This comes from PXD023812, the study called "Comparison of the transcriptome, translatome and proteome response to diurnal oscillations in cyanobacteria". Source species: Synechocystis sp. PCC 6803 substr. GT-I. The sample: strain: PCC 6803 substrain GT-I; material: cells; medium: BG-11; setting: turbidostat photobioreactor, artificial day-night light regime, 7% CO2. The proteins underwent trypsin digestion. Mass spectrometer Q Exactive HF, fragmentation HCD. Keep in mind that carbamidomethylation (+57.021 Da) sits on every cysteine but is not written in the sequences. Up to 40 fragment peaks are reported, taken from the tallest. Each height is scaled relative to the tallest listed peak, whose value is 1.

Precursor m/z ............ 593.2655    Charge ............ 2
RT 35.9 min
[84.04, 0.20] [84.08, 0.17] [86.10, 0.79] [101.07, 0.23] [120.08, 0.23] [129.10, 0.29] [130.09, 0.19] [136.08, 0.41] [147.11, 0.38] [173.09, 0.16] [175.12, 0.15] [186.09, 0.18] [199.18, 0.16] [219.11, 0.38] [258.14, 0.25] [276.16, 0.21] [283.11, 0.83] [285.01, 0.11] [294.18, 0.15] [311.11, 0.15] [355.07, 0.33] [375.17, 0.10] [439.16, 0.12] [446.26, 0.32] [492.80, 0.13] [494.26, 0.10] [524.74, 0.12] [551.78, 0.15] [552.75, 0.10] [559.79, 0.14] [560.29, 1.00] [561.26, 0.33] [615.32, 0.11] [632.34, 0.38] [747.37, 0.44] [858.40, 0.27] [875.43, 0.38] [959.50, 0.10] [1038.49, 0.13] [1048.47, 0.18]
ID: M[Oxidation]YQDWGLEK (99%)
Mods: oxidation on M1
Calculated mass: 1184.5172 Da
Backbone bonds with an ion: 7 of 8
Precursor neutral mass: 1184.516 Da
Fragment annotation: 84.04 -> Imm-E-H2O | 84.08 -> Imm-K-NH3 | 86.10 -> Imm-L/I | 101.07 -> Imm-Q | 129.10 -> y1-H2O | 130.09 -> y1-NH3 | 136.08 -> Imm-Y | 147.11 -> y1 | 258.14 -> y2-H2O | 276.16 -> y2 | 283.11 -> a2 | 311.11 -> b2 | 375.17 -> b3-CH4SO | 439.16 -> b3 | 446.26 -> y4 | 615.32 -> y5-NH3 | 632.34 -> y5 | 747.37 -> y6 | 858.40 -> y7-NH3 | 875.43 -> y7 | 1038.49 -> y8